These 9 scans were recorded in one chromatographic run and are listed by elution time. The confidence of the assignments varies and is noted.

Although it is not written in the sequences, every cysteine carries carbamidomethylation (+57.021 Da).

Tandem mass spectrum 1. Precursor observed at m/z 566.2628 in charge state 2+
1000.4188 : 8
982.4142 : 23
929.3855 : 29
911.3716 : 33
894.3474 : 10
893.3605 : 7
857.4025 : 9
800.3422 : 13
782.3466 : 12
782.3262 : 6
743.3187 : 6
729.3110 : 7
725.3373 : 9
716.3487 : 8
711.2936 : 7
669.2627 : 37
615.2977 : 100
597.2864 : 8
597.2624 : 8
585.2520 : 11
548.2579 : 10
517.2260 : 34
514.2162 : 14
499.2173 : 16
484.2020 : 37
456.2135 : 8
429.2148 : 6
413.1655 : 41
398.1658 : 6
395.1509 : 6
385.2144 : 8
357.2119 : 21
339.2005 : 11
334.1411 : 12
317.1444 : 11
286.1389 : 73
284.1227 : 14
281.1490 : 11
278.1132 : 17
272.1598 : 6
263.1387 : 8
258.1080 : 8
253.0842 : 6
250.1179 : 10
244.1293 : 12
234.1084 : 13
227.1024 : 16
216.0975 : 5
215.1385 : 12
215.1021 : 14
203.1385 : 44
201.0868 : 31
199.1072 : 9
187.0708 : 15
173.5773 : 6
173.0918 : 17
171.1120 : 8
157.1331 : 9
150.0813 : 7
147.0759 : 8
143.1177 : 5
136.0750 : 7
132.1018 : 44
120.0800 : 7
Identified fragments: 132.1018 y1, 171.1120 int TP-CO, 173.0918 a2, 187.0708 int EG, 199.1072 int TP, 201.0868 b2, 203.1385 y2, 216.0975 int SQ, 227.1024 int PE, 258.1080 int GEA, 284.1227 int PEG, 317.1444 int SQT, 398.1658 b4-H2O, 413.1655 int PEGE, 484.2020 int PEGEA, 499.2173 b5-H2O, 517.2260 b5, 597.2864 y6-H2O, 615.2977 y6, 716.3487 y7, 743.3187 b7, 782.3262 b8-H2O, 800.3422 b8, 911.3716 b9-H2O, 929.3855 b9, 982.4142 b10-H2O, 1000.4188 b10
Match: AESQTPEGEAL 99%
Formula: C46H74N12O21; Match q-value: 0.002; Precursor neutral mass: 1130.511 Da

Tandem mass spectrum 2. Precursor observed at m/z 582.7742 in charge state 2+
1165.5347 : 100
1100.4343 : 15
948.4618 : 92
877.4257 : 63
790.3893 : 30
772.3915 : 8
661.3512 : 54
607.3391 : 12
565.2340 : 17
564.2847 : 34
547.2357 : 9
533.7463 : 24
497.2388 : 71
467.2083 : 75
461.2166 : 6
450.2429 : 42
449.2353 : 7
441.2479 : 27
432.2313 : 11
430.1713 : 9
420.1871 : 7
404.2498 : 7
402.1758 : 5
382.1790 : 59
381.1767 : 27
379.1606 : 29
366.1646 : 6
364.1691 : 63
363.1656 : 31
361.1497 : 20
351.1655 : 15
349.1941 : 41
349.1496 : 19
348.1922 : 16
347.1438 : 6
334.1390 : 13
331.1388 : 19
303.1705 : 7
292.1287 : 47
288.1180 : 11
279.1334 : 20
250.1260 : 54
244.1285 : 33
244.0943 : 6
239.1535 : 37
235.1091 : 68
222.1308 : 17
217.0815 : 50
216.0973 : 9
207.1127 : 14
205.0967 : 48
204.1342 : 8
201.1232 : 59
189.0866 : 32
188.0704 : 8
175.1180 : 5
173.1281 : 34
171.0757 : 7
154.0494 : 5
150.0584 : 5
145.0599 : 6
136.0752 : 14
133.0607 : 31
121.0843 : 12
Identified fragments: 189.0866 a2, 204.1342 y2, 217.0815 b2, 288.1180 b3, 404.2498 y4, 661.3512 y7, 790.3893 y8, 877.4257 y9, 948.4618 y10
Match: SEASEGAETVGK 99%
Formula: C46H77N13O22; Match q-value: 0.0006; Protein's organism: Schaalia odontolytica; Precursor neutral mass: 1163.534 Da

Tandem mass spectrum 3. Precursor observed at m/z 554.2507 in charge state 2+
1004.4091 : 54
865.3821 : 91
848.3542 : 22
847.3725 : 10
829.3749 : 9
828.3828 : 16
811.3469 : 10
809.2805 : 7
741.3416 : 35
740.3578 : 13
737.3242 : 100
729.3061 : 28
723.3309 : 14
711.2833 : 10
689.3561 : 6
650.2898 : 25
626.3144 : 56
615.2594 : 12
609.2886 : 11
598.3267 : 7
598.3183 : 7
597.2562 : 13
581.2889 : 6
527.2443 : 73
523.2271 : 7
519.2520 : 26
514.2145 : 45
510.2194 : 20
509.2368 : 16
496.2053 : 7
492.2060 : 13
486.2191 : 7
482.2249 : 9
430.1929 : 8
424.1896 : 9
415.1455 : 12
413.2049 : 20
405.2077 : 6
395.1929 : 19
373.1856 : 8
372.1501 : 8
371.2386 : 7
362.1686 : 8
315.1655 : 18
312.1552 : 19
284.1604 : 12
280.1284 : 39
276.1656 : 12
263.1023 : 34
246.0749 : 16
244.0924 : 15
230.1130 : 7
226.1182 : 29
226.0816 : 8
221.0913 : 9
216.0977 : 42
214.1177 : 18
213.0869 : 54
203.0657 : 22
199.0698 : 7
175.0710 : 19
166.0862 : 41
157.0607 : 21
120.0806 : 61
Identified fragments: 120.0806 imm F, 166.0862 y1, 175.0710 a2, 203.0657 b2, 263.1023 y2-NH3, 280.1284 y2, 312.1552 int PDV, 315.1655 int VTN, 362.1686 y3-NH3, 413.2049 int PDVT, 415.1455 b4, 430.1929 int DVTN, 486.2191 a5, 496.2053 b5-H2O, 514.2145 b5, 527.2443 int PDVTN, 597.2562 b6-H2O, 615.2594 b6, 626.3144 int PDVTNV, 729.3061 b7, 811.3469 b8-NH3, 828.3828 b8
Match: SDPDVTNVNF 99%
Formula: C47H70N12O19; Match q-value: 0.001; Protein's organism: Schaalia odontolytica; Precursor neutral mass: 1106.487 Da

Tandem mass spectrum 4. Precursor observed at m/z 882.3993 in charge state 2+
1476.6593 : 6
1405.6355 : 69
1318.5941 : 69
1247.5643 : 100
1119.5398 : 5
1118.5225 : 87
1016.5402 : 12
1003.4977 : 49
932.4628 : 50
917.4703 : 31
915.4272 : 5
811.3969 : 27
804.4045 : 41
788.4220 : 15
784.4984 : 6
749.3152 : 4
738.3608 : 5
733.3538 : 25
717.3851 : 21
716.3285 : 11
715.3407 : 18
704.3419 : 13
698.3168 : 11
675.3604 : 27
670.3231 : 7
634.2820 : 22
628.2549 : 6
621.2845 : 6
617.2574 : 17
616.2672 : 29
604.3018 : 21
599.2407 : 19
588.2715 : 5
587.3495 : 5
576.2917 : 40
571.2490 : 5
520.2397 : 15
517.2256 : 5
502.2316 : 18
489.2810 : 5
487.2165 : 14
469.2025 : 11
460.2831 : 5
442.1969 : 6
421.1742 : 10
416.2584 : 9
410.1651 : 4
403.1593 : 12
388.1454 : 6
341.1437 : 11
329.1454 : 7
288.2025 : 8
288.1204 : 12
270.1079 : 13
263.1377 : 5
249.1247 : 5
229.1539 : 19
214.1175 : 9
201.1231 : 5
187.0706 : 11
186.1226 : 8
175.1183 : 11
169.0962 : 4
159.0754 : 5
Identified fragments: 159.0754 a2, 175.1183 y1, 187.0706 b2, 270.1079 b3-H2O, 288.1204 b3, 288.2025 y2, 329.1454 int AQE, 341.1437 b4-H2O, 416.2584 y4, 517.2256 b6, 576.2917 y5, 628.2549 b7-H2O, 675.3604 y6, 804.4045 y7, 915.4272 y8-NH3, 932.4628 y8, 1003.4977 y9, 1118.5225 y10, 1247.5643 y11, 1318.5941 y12, 1405.6355 y13, 1476.6593 y14
Match: GETASAEDAQEVCGAIR 99%
Formula: C69H114N22O30S; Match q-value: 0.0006; Protein's organism: Schaalia odontolytica; Precursor neutral mass: 1762.784 Da

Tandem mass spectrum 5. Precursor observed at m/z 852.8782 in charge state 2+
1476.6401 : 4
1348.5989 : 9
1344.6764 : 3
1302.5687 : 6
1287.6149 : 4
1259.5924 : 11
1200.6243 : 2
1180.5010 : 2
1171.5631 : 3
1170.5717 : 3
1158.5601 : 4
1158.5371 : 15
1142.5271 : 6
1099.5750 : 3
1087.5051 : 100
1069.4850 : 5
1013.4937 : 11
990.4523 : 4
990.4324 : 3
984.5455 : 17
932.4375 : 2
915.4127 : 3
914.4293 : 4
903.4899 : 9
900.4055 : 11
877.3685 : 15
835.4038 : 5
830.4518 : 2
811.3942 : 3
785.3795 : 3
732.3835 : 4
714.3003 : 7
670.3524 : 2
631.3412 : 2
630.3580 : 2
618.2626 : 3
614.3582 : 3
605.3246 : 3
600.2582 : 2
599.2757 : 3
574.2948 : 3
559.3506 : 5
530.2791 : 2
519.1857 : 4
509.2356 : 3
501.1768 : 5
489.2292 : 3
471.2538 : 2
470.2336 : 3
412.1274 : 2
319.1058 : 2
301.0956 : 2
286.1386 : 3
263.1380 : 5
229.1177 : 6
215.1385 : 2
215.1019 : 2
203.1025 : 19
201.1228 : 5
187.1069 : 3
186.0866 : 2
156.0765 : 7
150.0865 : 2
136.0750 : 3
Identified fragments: 156.0765 y1, 187.1069 a2, 215.1019 b2, 471.2538 y4, 670.3524 y6, 785.3795 y7, 900.4055 y8, 1013.4937 y9, 1142.5271 y10, 1302.5687 y11
Match: VDSTCELDDAQTTLH 90%
Formula: C68H109N19O30S; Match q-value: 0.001; Protein's organism: Schaalia odontolytica; Precursor neutral mass: 1703.742 Da

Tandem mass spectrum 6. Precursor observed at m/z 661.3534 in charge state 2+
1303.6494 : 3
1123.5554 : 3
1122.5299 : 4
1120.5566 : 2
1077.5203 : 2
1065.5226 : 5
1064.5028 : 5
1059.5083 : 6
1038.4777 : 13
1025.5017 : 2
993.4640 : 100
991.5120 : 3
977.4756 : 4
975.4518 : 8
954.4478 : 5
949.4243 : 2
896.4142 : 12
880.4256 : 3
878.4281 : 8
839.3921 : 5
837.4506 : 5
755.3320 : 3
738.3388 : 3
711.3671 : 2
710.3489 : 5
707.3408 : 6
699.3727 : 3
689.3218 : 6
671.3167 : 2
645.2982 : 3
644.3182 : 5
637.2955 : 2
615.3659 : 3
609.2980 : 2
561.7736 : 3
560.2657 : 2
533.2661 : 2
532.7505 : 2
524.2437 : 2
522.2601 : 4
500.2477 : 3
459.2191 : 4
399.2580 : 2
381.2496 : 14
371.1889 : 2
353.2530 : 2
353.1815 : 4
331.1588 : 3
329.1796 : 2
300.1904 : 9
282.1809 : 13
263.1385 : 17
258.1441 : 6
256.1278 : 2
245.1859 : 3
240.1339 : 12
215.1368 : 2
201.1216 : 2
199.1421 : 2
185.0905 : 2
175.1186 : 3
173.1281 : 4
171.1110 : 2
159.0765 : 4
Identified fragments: 159.0765 b2, 245.1859 y2, 331.1588 b4, 399.2580 y4-H2O, 560.2657 b6, 615.3659 y6, 689.3218 b7-H2O, 707.3408 b7, 1059.5083 b11-H2O, 1077.5203 b11
Match: SAATTQFPTATIL 75%
Precursor neutral mass: 1320.692 Da

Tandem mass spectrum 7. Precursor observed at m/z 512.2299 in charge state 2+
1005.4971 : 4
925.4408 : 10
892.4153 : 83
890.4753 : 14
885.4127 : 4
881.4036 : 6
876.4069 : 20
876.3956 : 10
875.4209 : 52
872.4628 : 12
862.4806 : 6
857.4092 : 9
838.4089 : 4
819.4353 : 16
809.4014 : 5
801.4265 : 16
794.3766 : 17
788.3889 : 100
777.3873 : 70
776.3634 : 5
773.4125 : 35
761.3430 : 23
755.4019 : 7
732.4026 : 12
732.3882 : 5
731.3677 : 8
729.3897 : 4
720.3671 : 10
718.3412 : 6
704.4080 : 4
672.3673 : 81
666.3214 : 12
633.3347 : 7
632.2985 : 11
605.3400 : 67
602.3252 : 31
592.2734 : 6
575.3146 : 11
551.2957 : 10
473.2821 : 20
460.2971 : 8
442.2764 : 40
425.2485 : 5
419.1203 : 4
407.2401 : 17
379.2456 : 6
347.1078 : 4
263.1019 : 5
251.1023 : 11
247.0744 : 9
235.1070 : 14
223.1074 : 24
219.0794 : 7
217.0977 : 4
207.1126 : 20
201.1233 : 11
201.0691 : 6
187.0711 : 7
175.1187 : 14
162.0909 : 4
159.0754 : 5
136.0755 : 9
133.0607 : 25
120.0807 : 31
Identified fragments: 136.0755 imm Y, 175.1187 y1, 219.0794 a2, 247.0744 b2, 419.1203 b4, 425.2485 y4-NH3, 442.2764 y4, 605.3400 y5, 720.3671 y6, 777.3873 y7, 892.4153 y8
Match: MDGDYPAVR 99%
Formula: C43H66N12O15S; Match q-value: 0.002; Precursor neutral mass: 1022.445 Da

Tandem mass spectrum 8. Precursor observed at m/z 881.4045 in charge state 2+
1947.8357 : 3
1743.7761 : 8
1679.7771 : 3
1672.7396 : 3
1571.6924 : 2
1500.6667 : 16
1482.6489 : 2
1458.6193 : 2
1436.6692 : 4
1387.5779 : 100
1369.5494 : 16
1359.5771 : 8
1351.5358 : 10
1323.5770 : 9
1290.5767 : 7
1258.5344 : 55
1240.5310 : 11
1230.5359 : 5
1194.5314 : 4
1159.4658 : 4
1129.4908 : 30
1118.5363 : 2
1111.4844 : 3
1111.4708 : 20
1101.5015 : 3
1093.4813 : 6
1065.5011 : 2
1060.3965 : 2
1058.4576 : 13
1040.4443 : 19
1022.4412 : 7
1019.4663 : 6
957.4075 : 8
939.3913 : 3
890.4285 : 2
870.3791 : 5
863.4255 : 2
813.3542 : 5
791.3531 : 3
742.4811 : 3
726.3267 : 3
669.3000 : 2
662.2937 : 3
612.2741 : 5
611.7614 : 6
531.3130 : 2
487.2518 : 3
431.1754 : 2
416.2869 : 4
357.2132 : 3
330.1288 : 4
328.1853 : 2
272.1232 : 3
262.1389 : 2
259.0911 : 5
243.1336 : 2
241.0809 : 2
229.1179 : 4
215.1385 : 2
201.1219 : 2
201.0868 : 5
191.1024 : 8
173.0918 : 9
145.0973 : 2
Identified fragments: 272.1232 b3, 791.3531 y7, 890.4285 y8, 1019.4663 y9, 1101.5015 y10-NH3, 1118.5363 y10, 1290.5767 y12
Match: GVDAQGDVEVEIDSDGR selected as M+1 75%
Precursor neutral mass: 1760.794 Da (M+1 peak)

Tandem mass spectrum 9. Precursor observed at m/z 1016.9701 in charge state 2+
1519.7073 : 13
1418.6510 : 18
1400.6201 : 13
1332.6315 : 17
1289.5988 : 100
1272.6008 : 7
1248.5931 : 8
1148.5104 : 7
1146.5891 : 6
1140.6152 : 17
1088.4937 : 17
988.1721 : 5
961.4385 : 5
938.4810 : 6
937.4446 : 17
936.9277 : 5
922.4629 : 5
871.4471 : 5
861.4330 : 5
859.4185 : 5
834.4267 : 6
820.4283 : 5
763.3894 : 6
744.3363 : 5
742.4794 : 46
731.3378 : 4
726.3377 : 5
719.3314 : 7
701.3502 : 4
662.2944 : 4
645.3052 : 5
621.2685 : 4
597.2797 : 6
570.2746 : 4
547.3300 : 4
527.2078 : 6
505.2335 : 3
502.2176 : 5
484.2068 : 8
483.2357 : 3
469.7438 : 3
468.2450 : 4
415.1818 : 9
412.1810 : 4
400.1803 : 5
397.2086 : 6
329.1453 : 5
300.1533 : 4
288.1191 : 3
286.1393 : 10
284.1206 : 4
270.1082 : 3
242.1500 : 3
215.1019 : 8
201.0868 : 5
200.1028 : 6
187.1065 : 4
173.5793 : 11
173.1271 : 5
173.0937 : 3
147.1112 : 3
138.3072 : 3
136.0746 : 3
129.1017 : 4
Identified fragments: 129.1017 y1-H2O, 147.1112 y1, 173.0937 int AE-CO, 187.1065 a2, 201.0868 int AE, 215.1019 b2, 270.1082 int AES-H2O, 286.1393 b3, 288.1191 int AES, 300.1533 int VAE, 415.1818 b4, 484.2068 b5-H2O, 502.2176 b5, 527.2078 int PNEDA, 547.3300 y4, 597.2797 b6-H2O, 645.3052 y11²⁺, 726.3377 b7-H2O, 744.3363 b7, 763.3894 y6, 834.4267 y7, 937.4446 b9-H2O, 1289.5988 y11, 1400.6201 y12-H2O, 1418.6510 y12
Match: DVAESIEPNEDASEWTIK 99%
Formula: C87H133N21O35; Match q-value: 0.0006; Precursor neutral mass: 2031.926 Da

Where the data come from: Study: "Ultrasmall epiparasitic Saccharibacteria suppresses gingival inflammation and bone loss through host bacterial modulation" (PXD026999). Taxon: Schaalia odontolytica. The study asks how association with the ultrasmall epibiont Saccharibacteria (TM7) changes its host bacterium Schaalia odontolytica XH001 and its ability to induce periodontal inflammation. Cell wall proteomes of XH001 cultures with and without the TM7 epibiont (5 biological replicates each) were compared by nanoLC-MS/MS. Conditions of this sample: material: cell wall; medium: brain heart infusion (BHI) broth; time: 24 h growth; extract: mutanolysin-released cell wall proteins. enzyme=trypsin. Spectrometer: Orbitrap Fusion.